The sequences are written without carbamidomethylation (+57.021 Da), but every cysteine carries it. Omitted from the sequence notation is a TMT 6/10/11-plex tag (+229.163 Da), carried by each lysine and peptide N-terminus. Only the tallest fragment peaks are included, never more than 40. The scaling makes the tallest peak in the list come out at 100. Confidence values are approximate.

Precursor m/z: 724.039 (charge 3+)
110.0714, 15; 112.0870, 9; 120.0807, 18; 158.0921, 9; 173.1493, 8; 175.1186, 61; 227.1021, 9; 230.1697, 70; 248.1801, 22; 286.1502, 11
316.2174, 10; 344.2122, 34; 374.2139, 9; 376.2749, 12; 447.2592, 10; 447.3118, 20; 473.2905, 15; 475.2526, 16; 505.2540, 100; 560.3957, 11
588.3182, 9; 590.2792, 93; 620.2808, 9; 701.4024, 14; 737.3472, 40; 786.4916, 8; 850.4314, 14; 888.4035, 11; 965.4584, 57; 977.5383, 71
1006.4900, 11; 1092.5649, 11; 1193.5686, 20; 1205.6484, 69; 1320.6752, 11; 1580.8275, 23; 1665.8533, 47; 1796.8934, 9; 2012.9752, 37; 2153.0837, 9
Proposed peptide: NMDFLDIDKDMAQR 99%
Mods: only the fixed ones; Molecular formula: C87[13C]8H154N22[15N]2O29S2; Explained intensity: 83%; Precursor neutral mass: 2169.095 Da; Residues the ladder does not order: A12-Q13
Peak annotations: 112.0870 (R-NH3 immonium) | 120.0807 (F immonium) | 158.0921 (y1-NH3) | 175.1186 (y1) | 230.1697 (intact tag) | 286.1502 (y2-NH3) | 316.2174 (a1) | 344.2122 (b1) | 374.2139 (y3) | 447.2592 (a2) | 473.2905 (internal DK) | 475.2526 (b2) | 505.2540 (y4) | 588.3182 (internal DKD) | 590.2792 (b3) | 620.2808 (y5) | 701.4024 (internal DIDK) | 737.3472 (b4) | 850.4314 (b5) | 965.4584 (b6) | 977.5383 (y6) | 1092.5649 (y7) | 1193.5686 (b8) | 1205.6484 (y8) | 1320.6752 (y9) | 1580.8275 (y11) | 1665.8533 (b10) | 1796.8934 (b11)

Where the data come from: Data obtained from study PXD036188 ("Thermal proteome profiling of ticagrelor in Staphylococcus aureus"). The sample analysed here came from Staphylococcus aureus. Sample conditions: tmt mix: ticagrelor doses and temperatures (2D thermal proteome profiling). Protein digestion was performed with trypsin. MS used: Q Exactive.